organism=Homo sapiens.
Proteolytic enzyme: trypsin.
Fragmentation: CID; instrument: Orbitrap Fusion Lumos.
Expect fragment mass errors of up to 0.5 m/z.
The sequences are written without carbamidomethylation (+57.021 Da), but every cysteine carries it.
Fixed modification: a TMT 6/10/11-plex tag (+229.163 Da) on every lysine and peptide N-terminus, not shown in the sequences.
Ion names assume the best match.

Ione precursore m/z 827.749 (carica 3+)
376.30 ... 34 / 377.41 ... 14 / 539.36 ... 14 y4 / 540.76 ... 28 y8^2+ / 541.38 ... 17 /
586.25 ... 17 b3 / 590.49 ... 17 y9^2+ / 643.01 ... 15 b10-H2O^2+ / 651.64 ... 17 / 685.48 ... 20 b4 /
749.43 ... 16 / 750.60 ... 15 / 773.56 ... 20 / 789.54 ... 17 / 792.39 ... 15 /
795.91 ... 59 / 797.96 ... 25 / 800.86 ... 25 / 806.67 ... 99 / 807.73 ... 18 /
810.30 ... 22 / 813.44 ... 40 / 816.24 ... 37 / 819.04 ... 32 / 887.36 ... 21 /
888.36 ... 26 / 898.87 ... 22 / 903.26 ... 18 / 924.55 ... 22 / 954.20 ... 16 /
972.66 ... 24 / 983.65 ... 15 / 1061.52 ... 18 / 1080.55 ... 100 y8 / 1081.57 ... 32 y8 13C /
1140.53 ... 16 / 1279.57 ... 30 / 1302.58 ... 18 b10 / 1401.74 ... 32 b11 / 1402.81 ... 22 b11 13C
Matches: {"GIWVGTESQDVPWEELHNR": 0.90}
Elemental formula: C108[13C]4H166N29[15N]O34 | Monoisotopic mass: 2480.2287 Da | Matched intensity: 30% | Bonds covered: 5 of 18 | Protein: Fanconi anemia group F protein (FANCF, Q9NPI8) | Protein's organism: Homo sapiens | Neutral mass: 2480.225 Da | Order taken from the database: G1-W3, G5-D10, P12-E15, L16-R19